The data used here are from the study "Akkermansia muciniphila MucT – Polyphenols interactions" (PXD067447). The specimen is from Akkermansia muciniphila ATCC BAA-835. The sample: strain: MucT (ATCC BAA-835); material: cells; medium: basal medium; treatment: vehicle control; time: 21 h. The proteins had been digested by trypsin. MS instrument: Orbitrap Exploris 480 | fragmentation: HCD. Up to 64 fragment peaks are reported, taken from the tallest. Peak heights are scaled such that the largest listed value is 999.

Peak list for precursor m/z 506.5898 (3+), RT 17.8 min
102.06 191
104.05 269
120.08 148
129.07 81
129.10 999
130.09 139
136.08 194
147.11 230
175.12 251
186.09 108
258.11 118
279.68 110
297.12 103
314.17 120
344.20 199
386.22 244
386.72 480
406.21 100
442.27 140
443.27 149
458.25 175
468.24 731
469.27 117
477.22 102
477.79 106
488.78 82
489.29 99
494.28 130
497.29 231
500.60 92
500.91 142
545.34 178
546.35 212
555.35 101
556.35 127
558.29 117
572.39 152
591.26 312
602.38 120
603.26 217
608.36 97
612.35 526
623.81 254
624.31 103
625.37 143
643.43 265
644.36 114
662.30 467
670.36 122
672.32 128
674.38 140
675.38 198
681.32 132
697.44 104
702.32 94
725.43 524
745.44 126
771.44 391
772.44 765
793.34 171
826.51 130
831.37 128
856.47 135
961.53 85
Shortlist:
1. DRMAEVEEQVRR: very strong, 99%
Mods: none
Molecular formula: C60H104N22O22S
Mass error: +3.9 ppm
Bonds covered: 8 of 11
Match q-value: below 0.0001
Protein: GTPase Der (der, B2UMV5)
Location: 321-332
Protein's organism: Akkermansia muciniphila
Order not fixed by the main ion series: A4-E5, Q9-R11
Annotation: 175.12 [y1] | 279.68 [y4^2+] | 344.20 [y5^2+] | 458.25 [y7^2+] | 558.29 [y9^2+] | 623.81 [y10^2+] | 468.24 [y11^3+] | 603.26 [b5] | 702.32 [b6] | 831.37 [b7] | 672.32 [b11^2+] | 670.36 [y5-NH3] | 500.91 [prec-NH3^3+] | 102.06 [E immonium] | 104.05 [M immonium]
Apparently also in the isolation window: KLEALSTPELREK (3+), giving 147.11 [y1] | 545.34 [y4] | 555.35 [b5] | 674.38 [y5] | 771.44 [y6]